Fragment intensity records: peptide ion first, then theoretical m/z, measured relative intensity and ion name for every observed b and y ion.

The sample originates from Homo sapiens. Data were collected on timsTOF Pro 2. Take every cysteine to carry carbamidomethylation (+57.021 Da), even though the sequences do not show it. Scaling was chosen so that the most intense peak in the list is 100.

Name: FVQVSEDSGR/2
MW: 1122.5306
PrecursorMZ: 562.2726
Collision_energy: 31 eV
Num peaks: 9
247.144 26 b2
319.172 79 y3
375.203 9 b3
434.199 97 y4
474.271 61 b4
563.242 8 y5
650.274 70 y6
749.342 100 y7
877.401 21 y8

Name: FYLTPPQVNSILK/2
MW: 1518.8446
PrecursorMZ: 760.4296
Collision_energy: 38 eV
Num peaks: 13
311.139 100 b2
373.281 49 y3
424.223 29 b3
460.313 28 y4
525.271 20 b4
574.356 33 y5
622.324 38 b5
673.424 27 y6
898.536 8 y8
946.503 47 b8
995.588 59 y9
1096.636 30 y10
1209.720 27 y11

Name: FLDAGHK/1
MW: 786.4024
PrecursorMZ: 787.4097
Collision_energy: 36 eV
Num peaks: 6
284.172 18 y2
376.187 71 b3
412.230 54 y4
527.257 100 y5
640.341 32 y6
641.304 88 b6

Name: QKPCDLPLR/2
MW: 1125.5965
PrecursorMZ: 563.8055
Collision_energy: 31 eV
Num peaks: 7
354.214 18 b3
385.256 30 y3
498.340 31 y4
613.367 26 y5
773.397 10 y6
870.450 100 y7
952.492 51 b8

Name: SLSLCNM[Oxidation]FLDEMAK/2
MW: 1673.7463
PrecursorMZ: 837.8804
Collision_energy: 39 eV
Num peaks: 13
201.123 71 b2
288.155 100 b3
349.190 70 y3
401.239 25 b4
478.233 29 y4
593.260 30 y5
706.344 51 y6
853.412 15 y7
1000.448 14 y8
1082.501 91 b9
1114.491 56 y9
1274.521 51 y10
1387.605 28 y11

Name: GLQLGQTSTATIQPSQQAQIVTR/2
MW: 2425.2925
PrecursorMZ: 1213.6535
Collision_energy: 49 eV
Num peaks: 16
299.171 36 b3
412.255 44 b4
469.277 57 b5
488.319 16 y4
597.336 59 b6
687.415 100 y6
815.473 71 y7
957.500 93 b10
1058.548 64 b11
1127.617 100 y10
1171.632 34 b12
1255.675 26 y11
1299.690 54 b13
1368.759 39 y12
1469.807 44 y13
1540.844 38 y14

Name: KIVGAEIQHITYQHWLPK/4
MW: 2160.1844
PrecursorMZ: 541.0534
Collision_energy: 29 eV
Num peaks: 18
244.166 46 y2
340.698 83 y5^2
488.782 80 b9^2
545.324 12 b10^2
593.324 24 y9^2
598.356 53 b6
661.854 100 y10^2
680.388 25 y5
782.425 58 y12^2
839.499 9 b8
902.978 59 b15^2
910.976 44 y15^2
960.510 10 y16^2
1072.557 31 y8
1089.641 42 b10
1185.641 10 y9
1322.700 31 y10
1481.811 11 b13

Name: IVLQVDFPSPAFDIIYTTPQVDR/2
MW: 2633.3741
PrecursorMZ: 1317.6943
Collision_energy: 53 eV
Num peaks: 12
389.214 77 y3
553.371 82 b5
614.326 52 y5
668.398 54 b6
715.373 75 y6
815.466 84 b7
816.421 18 y7
979.484 38 y8
1092.568 20 y9
1205.652 20 y10
1314.709 100 b12
1320.679 89 y11